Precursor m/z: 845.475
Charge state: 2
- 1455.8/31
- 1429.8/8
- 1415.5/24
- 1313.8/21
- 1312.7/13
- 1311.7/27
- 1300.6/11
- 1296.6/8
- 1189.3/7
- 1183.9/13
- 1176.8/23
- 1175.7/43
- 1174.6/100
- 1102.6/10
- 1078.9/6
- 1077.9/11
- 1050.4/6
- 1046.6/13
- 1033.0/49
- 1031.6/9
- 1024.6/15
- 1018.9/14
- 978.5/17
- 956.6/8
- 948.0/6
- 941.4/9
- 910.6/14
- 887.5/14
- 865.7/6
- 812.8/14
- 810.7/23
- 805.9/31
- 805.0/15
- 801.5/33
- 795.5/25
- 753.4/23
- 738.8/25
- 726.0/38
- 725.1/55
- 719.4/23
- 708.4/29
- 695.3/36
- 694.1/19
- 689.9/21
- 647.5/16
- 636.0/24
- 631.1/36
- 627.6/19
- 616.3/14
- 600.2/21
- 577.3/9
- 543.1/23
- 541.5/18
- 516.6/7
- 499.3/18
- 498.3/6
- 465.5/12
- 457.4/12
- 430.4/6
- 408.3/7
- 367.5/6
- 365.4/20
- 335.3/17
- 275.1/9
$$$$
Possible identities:
1. LKHHPVLAQYLEGGK	secure, 99%
PTMs: none
Calculated mass: 1688.9362 Da
Cleavages seen: 8 of 14
Neutral mass: 1688.935 Da
What each peak is: 865.7 y8 | 978.5 y9 +L | 1174.6 y11 +PV | 1311.7 y12 +H | 725.1 y13^2 +H | 1024.6 b9 | 1300.6 b11 +YL | 1429.8 b12 +E | 498.3 b4-18 | 499.3 b4-17 | 695.3 b6-17 | 1175.7 y11 13C | 1312.7 y12 13C

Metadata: Peptides were generated by digestion with trypsin. The instrument used was LTQ Orbitrap Velos. Expect fragment mass errors of up to 0.5 m/z.